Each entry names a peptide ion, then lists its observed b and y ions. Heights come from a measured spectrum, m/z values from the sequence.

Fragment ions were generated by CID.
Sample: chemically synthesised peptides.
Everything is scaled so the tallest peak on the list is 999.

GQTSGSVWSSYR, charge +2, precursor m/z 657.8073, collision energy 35
287.135,102 = b3
338.182,102 = y2
374.167,41 = b4
425.214,265 = y3
431.188,41 = b5
512.246,591 = y4
518.221,82 = b6
565.267,408 = y10^2
617.289,224 = b7
629.297,41 = y11^2
698.326,999 = y5
797.394,245 = y6
803.368,143 = b8
884.426,204 = y7
890.400,102 = b9
941.448,449 = y8
977.432,41 = b10
1028.480,530 = y9
1129.527,550 = y10
1140.496,41 = b11

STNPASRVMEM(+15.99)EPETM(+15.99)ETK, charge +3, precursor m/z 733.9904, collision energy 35
248.160,20 = y2
303.130,20 = b3
377.203,20 = y3
400.183,10 = b4
407.214,20 = b8^2
426.194,200 = y7^2
471.220,20 = b5
472.735,30 = b9^2
490.716,20 = y8^2
524.238,40 = y4
537.256,30 = b10^2
558.252,20 = b6
564.233,90 = y9^2
610.774,120 = b11^2
625.286,80 = y5
628.755,50 = y10^2
675.295,500 = b12^2
694.275,80 = y11^2
714.353,40 = b7
723.821,30 = b13^2
754.329,30 = y6
788.343,50 = b14^2
813.421,50 = b8
821.860,50 = y13^2
838.866,20 = b15^2
851.382,569 = y7
865.376,80 = y14^2
900.894,60 = y15^2
912.384,20 = b16^2
944.462,80 = b9
949.421,999 = y16^2
976.905,50 = b17^2
980.424,70 = y8
1006.442,320 = y17^2
1027.429,50 = b18^2
1073.504,60 = b10
1127.459,40 = y9
1220.540,10 = b11
1256.502,20 = y10
1349.582,50 = b12

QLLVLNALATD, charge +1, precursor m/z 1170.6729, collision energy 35
355.234,56 = b3
454.302,56 = b4
567.386,56 = b5
604.294,42 = y6
681.429,127 = b6
717.378,155 = y7
752.466,295 = b7
816.446,42 = y8
865.551,535 = b8
929.530,84 = y9
936.588,999 = b9
1037.635,703 = b10

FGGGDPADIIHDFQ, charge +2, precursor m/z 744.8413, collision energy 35
262.119,10 = b3
294.145,40 = y2
319.140,10 = b4
409.172,20 = y3
434.167,370 = b5
479.735,20 = y8^2
528.261,100 = y9^2
531.220,30 = b6
546.231,180 = y4
585.775,20 = y10^2
598.273,140 = b12^2
602.257,110 = b7
614.286,70 = y11^2
642.796,70 = y12^2
659.315,230 = y5
671.307,250 = y13^2
717.284,140 = b8
772.399,160 = y6
830.368,130 = b9
887.426,130 = y7
943.452,130 = b10
958.463,50 = y8
1055.516,999 = y9
1080.511,90 = b11
1170.543,40 = y10
1195.538,90 = b12
1227.564,20 = y11
1284.585,10 = y12
1342.606,160 = b13

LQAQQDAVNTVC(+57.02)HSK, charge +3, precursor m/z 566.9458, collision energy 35
242.150,120 = b2
313.187,20 = b3
423.200,20 = y7^2
441.246,10 = b4
508.253,20 = y9^2
531.234,40 = y4
630.303,70 = y5
684.331,30 = b6
693.825,100 = y12^2
729.344,999 = y13^2
731.350,30 = y6
733.346,10 = b13^2
755.368,40 = b7
793.373,70 = y14^2
845.393,60 = y7

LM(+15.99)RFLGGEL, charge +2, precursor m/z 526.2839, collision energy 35
261.145,90 = y2
318.166,40 = y3
339.194,20 = b5^2
367.705,10 = b6^2
375.187,130 = y4
396.215,50 = b7^2
417.228,110 = b3
460.737,999 = b8^2
469.742,130 = y8^2
488.271,130 = y5
564.296,100 = b4
635.340,70 = y6
677.380,619 = b5
734.402,180 = b6
791.441,340 = y7
920.466,290 = b8
938.476,50 = y8

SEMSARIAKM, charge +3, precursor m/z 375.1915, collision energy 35
217.082,150 = b2
345.210,10 = y6^2
348.122,10 = b3
388.726,90 = y7^2
454.246,999 = y8^2
462.274,20 = y4
487.758,10 = b9^2
518.768,40 = y9^2

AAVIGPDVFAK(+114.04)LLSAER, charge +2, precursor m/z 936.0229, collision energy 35
304.162,30 = y2
355.234,30 = b4
375.199,150 = y3
412.255,60 = b5
462.231,529 = y4
501.291,10 = y8^2
575.315,310 = y5
592.327,20 = b11^2
624.335,60 = b7
681.872,20 = y11^2
688.399,390 = y6
705.411,30 = b13^2
723.404,100 = b8
730.399,490 = y12^2
758.910,919 = y13^2
815.452,999 = y14^2
864.986,320 = y15^2
870.472,100 = b9
900.504,60 = y16^2
930.537,40 = y7
941.509,20 = b10
1001.574,420 = y8
1148.642,669 = y9
1183.647,100 = b11
1247.711,170 = y10
1296.731,80 = b12
1362.738,40 = y11
1409.815,160 = b13
1459.790,579 = y12
1496.847,60 = b14
1516.812,719 = y13
1567.884,30 = b15
1629.896,80 = y14
1696.927,40 = b16

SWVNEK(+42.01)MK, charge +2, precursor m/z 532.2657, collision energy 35
274.119,629 = b2
278.153,30 = y2
373.187,130 = b3
393.693,10 = b6^2
395.710,30 = y6^2
448.259,70 = y3
459.213,20 = b7^2
487.230,30 = b4
488.750,50 = y7^2
577.301,70 = y4
616.273,30 = b5
691.344,559 = y5
786.378,40 = b6
790.413,999 = y6
917.419,80 = b7